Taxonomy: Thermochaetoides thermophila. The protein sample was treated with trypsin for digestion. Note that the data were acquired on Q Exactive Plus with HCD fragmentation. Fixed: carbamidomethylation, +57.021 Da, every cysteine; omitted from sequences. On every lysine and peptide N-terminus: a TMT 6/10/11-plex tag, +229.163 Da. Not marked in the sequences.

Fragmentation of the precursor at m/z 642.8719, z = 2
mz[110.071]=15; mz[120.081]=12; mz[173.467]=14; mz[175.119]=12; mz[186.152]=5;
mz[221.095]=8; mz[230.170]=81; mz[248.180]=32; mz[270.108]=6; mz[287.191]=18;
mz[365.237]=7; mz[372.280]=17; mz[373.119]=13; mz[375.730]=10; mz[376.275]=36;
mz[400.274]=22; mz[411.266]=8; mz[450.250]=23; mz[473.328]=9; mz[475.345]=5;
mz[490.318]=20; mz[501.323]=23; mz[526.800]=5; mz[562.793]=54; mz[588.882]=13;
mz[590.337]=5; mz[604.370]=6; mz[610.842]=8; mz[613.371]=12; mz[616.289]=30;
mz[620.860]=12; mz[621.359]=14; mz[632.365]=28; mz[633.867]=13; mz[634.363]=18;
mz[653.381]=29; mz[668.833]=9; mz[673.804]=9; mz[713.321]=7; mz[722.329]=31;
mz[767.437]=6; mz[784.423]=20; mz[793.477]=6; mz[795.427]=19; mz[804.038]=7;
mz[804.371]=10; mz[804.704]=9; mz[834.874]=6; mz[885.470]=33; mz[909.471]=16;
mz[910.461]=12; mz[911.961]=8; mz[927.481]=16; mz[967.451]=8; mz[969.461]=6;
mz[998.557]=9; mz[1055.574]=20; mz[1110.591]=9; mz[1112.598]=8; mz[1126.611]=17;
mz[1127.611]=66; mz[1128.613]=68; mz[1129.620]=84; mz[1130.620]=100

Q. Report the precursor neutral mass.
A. It is 1283.729 Da, since (m/z − 1.00728) × 2 gives that value.

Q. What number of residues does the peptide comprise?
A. 7 residues long.

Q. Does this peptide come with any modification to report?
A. None to report.

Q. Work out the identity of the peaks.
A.
y1 +K 376.275
y2 +N 490.318
y3 +Y 653.381
y4 +M 784.423
y5 +T 885.470
y6 +L 998.557
b1 +G 287.191
b2 +L 400.274
b3 +T 501.323
b4 +M 632.365
b5 +Y 795.427
b6 +N 909.471
a2 372.280
a3 473.328
a4 604.370
a5 767.437
parent-H2O(2+) 633.867
parent-NH3(2+) 634.363
tag ion 230.170

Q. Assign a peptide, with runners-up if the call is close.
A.
* GLTMYNK	99%

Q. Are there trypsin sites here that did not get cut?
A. Missed cleavages: none.

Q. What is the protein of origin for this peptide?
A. Uncharacterized protein (CTHT_0069900, G0SHG1, Chaetomium thermophilum), residues 371 to 377.